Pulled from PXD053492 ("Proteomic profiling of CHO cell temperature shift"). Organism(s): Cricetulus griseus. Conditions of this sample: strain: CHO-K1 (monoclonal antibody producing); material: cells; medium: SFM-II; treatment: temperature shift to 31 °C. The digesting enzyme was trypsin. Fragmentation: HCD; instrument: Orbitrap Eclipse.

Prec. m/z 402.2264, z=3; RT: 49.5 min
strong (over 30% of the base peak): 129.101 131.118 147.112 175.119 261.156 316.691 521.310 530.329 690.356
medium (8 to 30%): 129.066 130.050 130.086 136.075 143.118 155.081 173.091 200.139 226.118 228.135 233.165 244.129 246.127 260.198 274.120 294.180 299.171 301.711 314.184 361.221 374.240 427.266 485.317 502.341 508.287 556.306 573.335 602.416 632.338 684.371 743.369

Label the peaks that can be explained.
* 129.101 = y1-H2O
* 130.086 = y1-NH3
* 147.112 = y1
* 244.129 = y2-NH3
* 261.156 = y2
* 299.171 = internal-QGL
* 314.184 = b3
* 374.240 = y3
* 427.266 = b4
* 521.310 = y4
* 556.306 = b5
* 632.338 = y5-NH3
* 684.371 = b6

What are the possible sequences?
KQGLEQFINK (confidence 99%)